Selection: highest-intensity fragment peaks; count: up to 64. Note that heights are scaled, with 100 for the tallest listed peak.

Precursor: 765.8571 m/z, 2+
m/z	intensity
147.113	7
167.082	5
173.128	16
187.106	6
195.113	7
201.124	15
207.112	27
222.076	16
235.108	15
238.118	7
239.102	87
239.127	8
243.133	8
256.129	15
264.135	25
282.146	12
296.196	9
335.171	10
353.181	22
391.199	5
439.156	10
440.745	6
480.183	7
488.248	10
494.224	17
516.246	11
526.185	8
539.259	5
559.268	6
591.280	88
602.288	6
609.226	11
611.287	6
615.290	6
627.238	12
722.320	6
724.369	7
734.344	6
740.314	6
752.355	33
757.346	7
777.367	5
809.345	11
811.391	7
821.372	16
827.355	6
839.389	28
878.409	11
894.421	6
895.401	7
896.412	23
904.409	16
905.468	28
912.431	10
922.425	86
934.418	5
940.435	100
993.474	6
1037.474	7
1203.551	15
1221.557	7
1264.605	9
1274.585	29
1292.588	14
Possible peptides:
  LSLEGDHSTPPSAYG: 99%
Molecular formula: C66H99N17O25
Calculated mass: 1529.6998 Da
Precursor error: -0.1 ppm
Backbone bonds with an ion: 8 of 14
Precursor neutral mass: 1529.700 Da
Peptide ends: one end was not made by the enzyme
Peak annotations:
m/z 173.128: a2+
m/z 195.113: int. PP
m/z 201.124: b2+
m/z 207.112: int. AY-CO
m/z 235.108: int. AY
m/z 238.118: int. PSA-H2O
m/z 239.102: y2+
m/z 243.133: int. LE
m/z 256.129: int. PSA
m/z 264.135: int. PPS-H2O
m/z 282.146: int. PPS
m/z 296.196: b3-H2O+
m/z 353.181: int. PPSA
m/z 439.156: int. EGDH
m/z 494.224: y5+
m/z 516.246: int. PPSAY
m/z 591.280: y6+
m/z 602.288: b12-H2O++
m/z 611.287: b12++
m/z 615.290: b6+
m/z 734.344: b7-H2O+
m/z 752.355: b7+
m/z 757.346: prec-NH3++
m/z 811.391: a8+
m/z 821.372: b8-H2O+
m/z 839.389: b8+
m/z 922.425: b9-H2O+
m/z 940.435: b9+
m/z 1037.474: b10+
m/z 1203.551: b12-H2O+
m/z 1221.557: b12+
m/z 1264.605: a13+
m/z 1274.585: b13-H2O+
m/z 1292.588: b13+

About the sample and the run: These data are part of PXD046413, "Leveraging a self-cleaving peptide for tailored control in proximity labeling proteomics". Sample: Homo sapiens. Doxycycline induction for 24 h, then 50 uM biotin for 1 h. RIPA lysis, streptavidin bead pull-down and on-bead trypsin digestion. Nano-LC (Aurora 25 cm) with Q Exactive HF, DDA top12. Conditions of this sample: material: cells; extract: streptavidin pull-down of biotinylated proteins. Proteolysis: trypsin. Acquisition instrument: Q Exactive HF. Note that fragments of known charge are reported as if singly charged.